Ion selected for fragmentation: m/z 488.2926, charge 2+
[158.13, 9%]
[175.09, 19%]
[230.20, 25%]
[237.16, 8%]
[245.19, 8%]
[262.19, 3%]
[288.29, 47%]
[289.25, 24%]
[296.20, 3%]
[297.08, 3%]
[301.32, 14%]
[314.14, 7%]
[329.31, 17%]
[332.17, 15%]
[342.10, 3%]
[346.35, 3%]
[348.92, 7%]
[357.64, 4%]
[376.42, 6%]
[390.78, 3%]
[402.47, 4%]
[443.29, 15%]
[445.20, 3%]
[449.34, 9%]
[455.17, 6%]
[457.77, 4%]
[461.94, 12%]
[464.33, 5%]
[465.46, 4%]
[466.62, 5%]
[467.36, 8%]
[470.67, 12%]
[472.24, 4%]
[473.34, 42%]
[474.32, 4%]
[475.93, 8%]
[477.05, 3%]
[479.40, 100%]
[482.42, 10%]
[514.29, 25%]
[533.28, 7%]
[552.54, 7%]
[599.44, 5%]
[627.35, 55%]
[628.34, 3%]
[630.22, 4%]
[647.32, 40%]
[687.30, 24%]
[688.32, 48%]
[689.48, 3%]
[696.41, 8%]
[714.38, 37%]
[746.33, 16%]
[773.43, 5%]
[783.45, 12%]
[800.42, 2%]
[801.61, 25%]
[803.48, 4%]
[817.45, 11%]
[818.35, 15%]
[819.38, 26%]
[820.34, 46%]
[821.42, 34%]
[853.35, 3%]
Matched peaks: 158.13 y1-NH3, 175.09 y1, 245.19 y2-NH3, 262.19 y2, 301.32 a1, 329.31 b1, 332.17 y3-NH3, 443.29 b2, 445.20 y4-NH3, 479.40 precursor-H2O^2, 514.29 b3, 533.28 y5, 627.35 b4, 628.34 b4+i, 630.22 y6-NH3, 647.32 y6, 696.41 b5-H2O, 714.38 b5, 773.43 a6, 783.45 b6-H2O
Possible identities:
#1 [TMT6plex]-VNALSSR, probability 99%
Modifications: a TMT 6/10/11-plex tag on the N-terminus | Monoisotopic mass: 974.5712 Da | Error: -0.5 ppm | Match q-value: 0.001 | Taxon: Paratrimastix pyriformis | Measured neutral mass: 974.571 Da | Order not shown by the fragments: none

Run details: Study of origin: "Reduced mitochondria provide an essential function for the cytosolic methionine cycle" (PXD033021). Species sampled: Paratrimastix pyriformis. Conditions of this sample: material: cells; tmt channels: differential centrifugation subcellular fractions (LOPIT). Enzyme: trypsin. The instrument in this experiment was Orbitrap Fusion; ions were fragmented by CID. Expect fragment mass errors of up to 0.5 m/z.